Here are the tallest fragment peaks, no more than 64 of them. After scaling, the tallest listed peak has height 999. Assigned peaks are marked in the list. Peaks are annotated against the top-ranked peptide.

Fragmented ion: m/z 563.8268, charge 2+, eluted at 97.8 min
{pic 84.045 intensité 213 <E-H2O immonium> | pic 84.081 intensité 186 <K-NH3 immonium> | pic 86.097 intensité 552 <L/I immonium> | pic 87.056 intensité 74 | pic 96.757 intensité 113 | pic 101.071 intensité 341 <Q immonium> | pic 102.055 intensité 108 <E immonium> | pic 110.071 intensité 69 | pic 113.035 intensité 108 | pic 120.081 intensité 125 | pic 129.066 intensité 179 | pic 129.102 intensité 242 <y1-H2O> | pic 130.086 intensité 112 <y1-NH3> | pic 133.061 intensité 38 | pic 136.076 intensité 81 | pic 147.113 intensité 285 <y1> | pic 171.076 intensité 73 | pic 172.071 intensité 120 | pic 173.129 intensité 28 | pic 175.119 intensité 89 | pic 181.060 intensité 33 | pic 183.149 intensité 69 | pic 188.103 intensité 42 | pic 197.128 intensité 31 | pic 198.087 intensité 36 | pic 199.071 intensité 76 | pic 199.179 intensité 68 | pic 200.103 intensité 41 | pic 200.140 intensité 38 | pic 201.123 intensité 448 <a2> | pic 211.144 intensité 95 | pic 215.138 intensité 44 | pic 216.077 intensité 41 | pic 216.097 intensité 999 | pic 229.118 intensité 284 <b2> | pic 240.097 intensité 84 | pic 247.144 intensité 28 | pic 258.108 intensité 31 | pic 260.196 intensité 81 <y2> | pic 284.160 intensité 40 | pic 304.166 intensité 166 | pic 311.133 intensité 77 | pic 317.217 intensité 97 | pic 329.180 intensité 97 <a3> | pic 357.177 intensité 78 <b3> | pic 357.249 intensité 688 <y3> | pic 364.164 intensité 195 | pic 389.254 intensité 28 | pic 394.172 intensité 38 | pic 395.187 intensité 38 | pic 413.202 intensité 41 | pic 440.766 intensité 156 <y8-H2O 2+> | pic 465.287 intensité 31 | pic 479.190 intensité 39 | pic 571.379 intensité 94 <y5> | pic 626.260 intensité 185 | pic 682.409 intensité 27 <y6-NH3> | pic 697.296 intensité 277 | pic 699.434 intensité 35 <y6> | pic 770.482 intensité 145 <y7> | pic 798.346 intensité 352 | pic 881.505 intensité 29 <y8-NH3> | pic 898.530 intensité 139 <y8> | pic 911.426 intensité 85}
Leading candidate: VEQAQTIPLK
Chance of being right: 0.99
Could also be: none
Calculated mass: 1125.6394 Da | Mass error: -0.3 ppm | From protein: Methyltransferase domain-containing protein (TRIADDRAFT_61334, B3SAP7) | Location: 118-127 | Measured neutral mass: 1125.639 Da | Residues whose order the peaks leave open: V1-E2, T6-I7
Further peaks fit a co-eluting peptide: TNITAFDC(cam)GK/2 at m/z 563.76, with b2 216.097, y3 364.164, y4 479.190, y5 626.260, y6 697.296, y7 798.346, y8 911.426

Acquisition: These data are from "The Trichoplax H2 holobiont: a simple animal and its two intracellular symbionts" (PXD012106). Sample: Trichoplax sp. H2. Experimental condition: material: whole animals. Digested with trypsin. The spectra come from Q Exactive, and fragmentation was by HCD.